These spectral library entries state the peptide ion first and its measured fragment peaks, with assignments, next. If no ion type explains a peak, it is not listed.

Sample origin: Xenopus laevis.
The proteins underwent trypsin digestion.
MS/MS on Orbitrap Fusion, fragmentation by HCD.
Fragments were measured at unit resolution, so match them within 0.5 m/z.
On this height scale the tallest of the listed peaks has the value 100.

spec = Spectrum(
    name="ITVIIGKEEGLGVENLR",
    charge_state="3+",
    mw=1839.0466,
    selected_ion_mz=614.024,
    mz=np.array([175.13, 187.08, 215.17, 296.17, 314.14, 399.16, 402.21, 427.26, 429.17, 531.13, 622.40, 650.99, 687.22, 688.23, 707.43, 763.90, 813.65, 857.34, 864.03, 986.57, 987.37, 1115.46, 1116.49, 1300.65, 1301.56, 1413.70]),
    intensity=np.array([26, 59, 38, 51, 20, 12, 22, 17, 14, 23, 31, 100, 96, 43, 57, 58, 63, 35, 38, 36, 19, 46, 31, 32, 23, 8]),
    annotation=["y1", "a2", "b2", "b3-H2O", "b3", "a4", "y3", "b4", "y8++", "y4", "y11++", "y12++", "y6", "y6 M+1", "y13++", "y14++", "y15++", "y8", "y16++", "y9", "y9 M+1", "y10", "y10 M+1", "y12", "y12 M+1", "y13"]
)
Reliability: 0.99

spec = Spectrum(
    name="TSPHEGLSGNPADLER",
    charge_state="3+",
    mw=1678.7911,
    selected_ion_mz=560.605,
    mz=np.array([161.03, 175.07, 189.00, 304.12, 350.68, 417.17, 423.13, 532.19, 533.25, 603.24, 604.18, 700.18, 701.30, 722.22, 723.21, 848.35, 854.32, 866.22, 871.37, 958.37, 962.45, 963.33, 980.29, 981.36]),
    intensity=np.array([12, 23, 9, 7, 81, 25, 8, 46, 15, 43, 20, 100, 36, 13, 8, 7, 4, 11, 4, 4, 5, 6, 27, 11]),
    annotation=["a2", "y1", "b2", "y2", "y6++", "y3", "b4", "y4", "y4 M+1", "y5", "y5 M+1", "y6", "y6 M+1", "b7", "b7 M+1", "b9-H2O", "y8-NH3", "b9", "y8", "y9", "b10-H2O", "b10-NH3", "b10", "b10 M+1"]
)
Reliability: 0.99